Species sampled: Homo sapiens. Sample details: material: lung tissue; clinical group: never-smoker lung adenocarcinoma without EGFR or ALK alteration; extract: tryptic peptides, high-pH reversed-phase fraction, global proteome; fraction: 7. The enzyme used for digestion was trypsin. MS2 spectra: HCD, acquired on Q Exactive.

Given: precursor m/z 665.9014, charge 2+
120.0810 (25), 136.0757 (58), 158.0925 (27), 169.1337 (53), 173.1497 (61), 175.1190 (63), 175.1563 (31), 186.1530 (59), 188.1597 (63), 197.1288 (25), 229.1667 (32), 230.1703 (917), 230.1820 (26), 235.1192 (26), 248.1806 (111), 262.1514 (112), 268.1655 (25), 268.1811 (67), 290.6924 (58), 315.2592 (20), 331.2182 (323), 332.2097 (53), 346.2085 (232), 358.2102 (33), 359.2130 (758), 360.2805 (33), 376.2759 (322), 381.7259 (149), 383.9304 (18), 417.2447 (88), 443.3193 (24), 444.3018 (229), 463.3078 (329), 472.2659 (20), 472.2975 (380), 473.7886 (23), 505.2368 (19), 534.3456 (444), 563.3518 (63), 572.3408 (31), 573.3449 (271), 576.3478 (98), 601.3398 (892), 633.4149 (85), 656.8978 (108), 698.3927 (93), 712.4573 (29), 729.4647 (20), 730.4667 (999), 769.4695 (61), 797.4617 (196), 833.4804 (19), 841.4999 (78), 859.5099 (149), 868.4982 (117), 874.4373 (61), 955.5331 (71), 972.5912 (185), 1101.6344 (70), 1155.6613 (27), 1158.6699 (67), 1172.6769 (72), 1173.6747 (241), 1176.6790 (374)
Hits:
1. [TMT6plex]-EIEPVASK[TMT6plex], 0.99
Precursor error: -2.0 ppm; Explained intensity: 73%; Protein: Replication factor C subunit 1 (RFC1, P35251); Location: 332-339; Neutral mass: 1329.788 Da; Stretches of unproven order: none
Peak assignments: y1 = 376.2759 | y2 = 463.3078 | y3 = 534.3456 | y4 = 633.4149 | y5 = 730.4667 | y6 = 859.5099 | y7 = 972.5912 | b1 = 359.2130 | b2 = 472.2975 | b3 = 601.3398 | b4 = 698.3927 | b5 = 797.4617 | b6 = 868.4982 | b7 = 955.5331 | y5-H2O = 712.4573 | y6-H2O = 841.4999 | a1 = 331.2182 | a2 = 444.3018 | a3 = 573.3449 | a5 = 769.4695 | prec-H2O(2+) = 656.8978 | int(PV-CO) = 169.1337 | int(PV) = 197.1288 | int(PVA) = 268.1655 | cleaved tag = 230.1703